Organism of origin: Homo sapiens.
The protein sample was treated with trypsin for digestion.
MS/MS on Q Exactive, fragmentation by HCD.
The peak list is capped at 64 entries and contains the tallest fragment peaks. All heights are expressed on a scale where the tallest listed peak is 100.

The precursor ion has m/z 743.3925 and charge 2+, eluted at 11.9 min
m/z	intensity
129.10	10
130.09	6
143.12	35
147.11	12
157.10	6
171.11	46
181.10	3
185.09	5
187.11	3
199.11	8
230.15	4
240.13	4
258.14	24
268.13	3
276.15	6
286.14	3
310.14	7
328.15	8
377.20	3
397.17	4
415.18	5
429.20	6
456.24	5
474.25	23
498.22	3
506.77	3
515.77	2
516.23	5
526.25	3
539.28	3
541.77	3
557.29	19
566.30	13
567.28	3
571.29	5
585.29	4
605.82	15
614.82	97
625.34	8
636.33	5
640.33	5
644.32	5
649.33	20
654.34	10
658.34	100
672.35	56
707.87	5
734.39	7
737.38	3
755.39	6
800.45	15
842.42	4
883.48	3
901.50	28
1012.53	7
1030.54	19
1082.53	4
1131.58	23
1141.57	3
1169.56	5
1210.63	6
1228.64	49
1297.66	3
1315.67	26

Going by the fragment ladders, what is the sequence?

Precursor m/z 743.3925 at 2+ works out to 1484.770 Da neutral mass.

For the y series, read from the C-terminus and start from water plus a proton (19.018):
y1 147.11: +128.09 = K
y2 276.15: +129.04 = E
y3 377.20: +101.05 = T
y4 474.25: +97.05 = P
y6 672.35: +198.10 = maybe P + T; order not shown
y7 800.45: +128.10 = K
y8 901.50: +101.05 = T
y9 1030.54: +129.04 = E
y10 1131.58: +101.04 = T
y11 1228.64: +97.06 = P
y12 1315.67: +87.03 = S
Gap from the last y ion to MH+: 170.11 = maybe A + V, or G + L/I; order not shown

Beginning at a proton (1.007), read the b ions from the N-terminus:
b2 171.11: +170.10 = maybe A + V, or G + L/I; order not shown
b3 258.14: +87.03 = S
b5 456.24: +198.10 = maybe P + T; order not shown
b6 585.29: +129.05 = E
b? 1012.53: +427.24 = a stretch of undetermined residues
b? 1210.63: +198.10 = maybe P + T; order not shown
MH+ - H2O - last b ion: 257.14 = maybe E + K, or R + T; order not shown

These singly charged ions give only part of the sequence: <170.10>SPTETK<198.10>PTEK.

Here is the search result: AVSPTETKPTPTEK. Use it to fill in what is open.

- AV: calculated 170.106, observed 170.10
- PT: calculated 198.100, observed 198.10
Calculated mass 1484.772 Da; observed 1484.770 Da.

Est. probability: 99%
Fragment annotation:
y1-H2O	129.10
y1-NH3	130.09
a2	143.12
y1	147.11
int(SP-CO)	157.10
b2	171.11
int(PT-H2O)	181.10
int(SP)	185.09
int(VS)	187.11
int(PT)	199.11
a3	230.15
b3-H2O	240.13
b3	258.14
int(SPT-H2O)	268.13
y2	276.15
int(SPT)	286.14
int(PTE-H2O)	310.14
int(PTE)	328.15
y3	377.20
int(SPTE)	415.18
int(PTET)	429.20
b5	456.24
y4	474.25
b10++	506.77
y9++	515.77
int(PTPTE)	526.25
y5-H2O	557.29
y10++	566.30
b6-H2O	567.28
b6	585.29
b12++	605.82
y11++	614.82
y12-H2O++	649.33
y6-H2O	654.34
y12++	658.34
y6	672.35
y13++	707.87
p-H2O++	734.39
y7	800.45
y8-H2O	883.48
y8	901.50
b10	1012.53
y9	1030.54
y10	1131.58
b12	1210.63
y11	1228.64
y12-H2O	1297.66
y12	1315.67